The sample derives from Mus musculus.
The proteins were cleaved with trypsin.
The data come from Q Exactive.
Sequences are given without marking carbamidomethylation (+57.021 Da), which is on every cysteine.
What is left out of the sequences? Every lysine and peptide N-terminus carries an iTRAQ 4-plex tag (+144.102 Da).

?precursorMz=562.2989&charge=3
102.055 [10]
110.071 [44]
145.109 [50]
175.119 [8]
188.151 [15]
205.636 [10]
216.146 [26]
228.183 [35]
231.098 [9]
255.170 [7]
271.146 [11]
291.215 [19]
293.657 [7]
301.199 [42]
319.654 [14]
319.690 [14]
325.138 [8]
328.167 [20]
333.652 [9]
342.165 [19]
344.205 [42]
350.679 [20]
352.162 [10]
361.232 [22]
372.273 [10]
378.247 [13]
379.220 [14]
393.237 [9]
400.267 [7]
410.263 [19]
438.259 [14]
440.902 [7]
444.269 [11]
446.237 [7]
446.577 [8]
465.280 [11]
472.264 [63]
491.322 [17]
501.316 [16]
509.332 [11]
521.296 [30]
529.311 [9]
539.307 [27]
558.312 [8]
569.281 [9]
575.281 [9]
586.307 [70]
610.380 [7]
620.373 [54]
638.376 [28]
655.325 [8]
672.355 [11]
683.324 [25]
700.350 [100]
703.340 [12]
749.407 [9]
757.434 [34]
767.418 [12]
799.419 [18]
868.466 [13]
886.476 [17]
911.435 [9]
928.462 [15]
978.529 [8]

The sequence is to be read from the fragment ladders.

The precursor m/z of 562.2989 at charge 3+ translates to a neutral mass of 1683.875 Da.

Here is the y series, read from the C-terminus and starting from water plus a proton (19.018):
y? 620.373: +601.355 = unidentified residues
y? 757.434: +137.061 = H
y? 886.476: +129.042 = E
Interval from the last y ion to the full peptide (MH+): 798.41 = unidentified residues

With a proton (1.007) as the starting point, the b ladder from the N-terminus reads:
b1 216.146: +215.139 = A with the terminal +144.10
b2 344.205: +128.059 = Q
b3 472.264: +128.059 = Q
b4 586.307: +114.043 = N
b5 700.350: +114.043 = N
b6 799.419: +99.069 = V
b7 928.462: +129.043 = E

The steps fix AQQNNVEH<gap 601.355>, where a mass stands for residues that they leave open.

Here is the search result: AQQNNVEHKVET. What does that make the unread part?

K[+144.1021]VET weighs 601.356, for the gap of 601.355.
Whole peptide: calculated 1683.878 Da, measured 1683.875.

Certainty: 0.99
Interpreted peaks: 102.06 = y1-H2O, 110.07 = immonium H, 145.11 = tag ion, 188.15 = a1, 216.15 = b1, 231.10 = y2-H2O, 344.21 = b2, 372.27 = int(KV), 379.22 = y5²⁺, 410.26 = int(HK), 444.27 = a3, 472.26 = b3, 501.32 = int(KVE), 509.33 = int(HKV), 521.30 = int(EHK-H2O), 539.31 = int(EHK), 558.31 = a4, 569.28 = b4-NH3, 586.31 = b4, 620.37 = y4, 638.38 = int(VEHK), 672.36 = a5, 683.32 = b5-NH3, 700.35 = b5, 757.43 = y5, 799.42 = b6, 868.47 = y6-H2O, 886.48 = y6, 911.44 = b7-NH3, 928.46 = b7